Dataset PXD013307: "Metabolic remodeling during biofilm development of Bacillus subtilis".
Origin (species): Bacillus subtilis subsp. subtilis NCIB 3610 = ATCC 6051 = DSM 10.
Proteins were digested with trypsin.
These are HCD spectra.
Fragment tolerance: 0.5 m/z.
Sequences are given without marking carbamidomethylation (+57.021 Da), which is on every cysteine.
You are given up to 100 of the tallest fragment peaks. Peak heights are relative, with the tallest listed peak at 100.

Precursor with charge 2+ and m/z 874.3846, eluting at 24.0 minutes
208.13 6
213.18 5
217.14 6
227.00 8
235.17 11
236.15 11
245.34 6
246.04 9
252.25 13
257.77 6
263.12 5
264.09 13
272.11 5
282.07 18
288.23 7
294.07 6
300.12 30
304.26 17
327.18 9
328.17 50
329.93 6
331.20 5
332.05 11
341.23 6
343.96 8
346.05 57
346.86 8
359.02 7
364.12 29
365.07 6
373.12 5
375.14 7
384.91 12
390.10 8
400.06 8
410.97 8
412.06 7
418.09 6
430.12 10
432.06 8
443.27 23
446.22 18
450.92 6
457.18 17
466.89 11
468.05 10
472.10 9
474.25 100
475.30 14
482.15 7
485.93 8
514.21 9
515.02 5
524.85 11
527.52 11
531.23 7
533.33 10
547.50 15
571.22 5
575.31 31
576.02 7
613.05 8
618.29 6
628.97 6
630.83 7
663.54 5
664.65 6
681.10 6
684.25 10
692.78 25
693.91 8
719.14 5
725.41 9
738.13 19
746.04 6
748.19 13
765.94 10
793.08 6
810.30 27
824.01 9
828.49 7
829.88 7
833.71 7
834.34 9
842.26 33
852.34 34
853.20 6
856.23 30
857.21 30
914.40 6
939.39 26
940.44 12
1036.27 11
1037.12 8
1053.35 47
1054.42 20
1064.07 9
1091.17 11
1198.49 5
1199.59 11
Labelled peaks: 474.25: y4, 575.31: y5, 852.34: y7, 939.39: y8, 1053.35: y9, 692.78: y12²⁺, 217.14: b2, 364.12: b3, 457.18: y4-NH3, 834.34: y7-H2O, 1198.49: y10-H2O, 346.05: b3-H2O, 514.21: b5-H2O, 365.07: b3 M+1, 475.30: y4 M+1, 853.20: y7 M+1, 940.44: y8 M+1, 1054.42: y9 M+1
Top candidate: ESM[+15.9949]PAYNSNYTPTTR 0.99
Calculated monoisotopic mass: 1746.7519 Da
Precursor error: +1.6 ppm
Measured neutral mass: 1746.755 Da